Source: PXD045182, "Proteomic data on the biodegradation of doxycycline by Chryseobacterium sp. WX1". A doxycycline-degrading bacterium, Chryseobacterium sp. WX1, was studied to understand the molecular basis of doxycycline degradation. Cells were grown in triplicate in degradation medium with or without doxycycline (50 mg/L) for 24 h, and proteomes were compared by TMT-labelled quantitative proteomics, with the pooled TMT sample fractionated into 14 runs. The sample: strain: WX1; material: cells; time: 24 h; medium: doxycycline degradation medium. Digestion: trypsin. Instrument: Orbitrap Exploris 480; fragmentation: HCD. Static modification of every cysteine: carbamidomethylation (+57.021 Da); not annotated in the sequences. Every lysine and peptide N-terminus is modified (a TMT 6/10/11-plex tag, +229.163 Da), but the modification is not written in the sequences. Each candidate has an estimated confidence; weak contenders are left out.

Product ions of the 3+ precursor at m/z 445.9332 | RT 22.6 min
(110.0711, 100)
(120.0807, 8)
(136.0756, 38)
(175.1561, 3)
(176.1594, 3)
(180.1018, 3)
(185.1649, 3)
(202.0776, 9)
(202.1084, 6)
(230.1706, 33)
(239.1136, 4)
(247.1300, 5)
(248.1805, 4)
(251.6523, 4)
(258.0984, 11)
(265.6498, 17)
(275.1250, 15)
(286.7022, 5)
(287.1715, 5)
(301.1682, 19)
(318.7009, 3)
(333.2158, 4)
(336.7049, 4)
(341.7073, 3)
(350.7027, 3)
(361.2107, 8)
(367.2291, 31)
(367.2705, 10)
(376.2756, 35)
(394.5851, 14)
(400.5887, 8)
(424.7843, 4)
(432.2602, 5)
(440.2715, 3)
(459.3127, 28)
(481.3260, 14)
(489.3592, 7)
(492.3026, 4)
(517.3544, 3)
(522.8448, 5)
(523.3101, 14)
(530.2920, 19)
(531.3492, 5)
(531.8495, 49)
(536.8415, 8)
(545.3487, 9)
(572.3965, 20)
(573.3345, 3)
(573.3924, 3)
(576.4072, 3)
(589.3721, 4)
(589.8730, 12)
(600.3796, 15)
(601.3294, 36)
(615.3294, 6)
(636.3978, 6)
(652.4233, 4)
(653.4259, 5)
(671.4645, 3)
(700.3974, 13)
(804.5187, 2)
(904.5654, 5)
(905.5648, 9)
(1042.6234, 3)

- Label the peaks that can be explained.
  y(1) +K at 376.28, y(2) +M[Oxidation] at 523.31, y(3) +L at 636.40, y(3)^2+ at 318.70, b(1) +H at 367.23, b(2) +Y at 530.29, b(2)^2+ at 265.65, b(3) +A at 601.33, b(3)^2+ at 301.17, b(4) +V at 700.40, b(4)^2+ at 350.70, y(2)-64 at 459.31, y(3)-64 at 572.40, y(3)-64^2+ at 286.70, y(4)-64 at 671.46, y(6)-64 at 905.56, a(3) at 573.33, H immonium at 110.07, Y immonium at 136.08, intact tag at 230.17

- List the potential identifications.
  HYAVLM[Oxidation]K (0.99)

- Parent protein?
  Type VI secretion system transmembrane protein TssO (EU348_11665, A0A411DN62, Chryseobacterium indologenes), residues 117 to 123.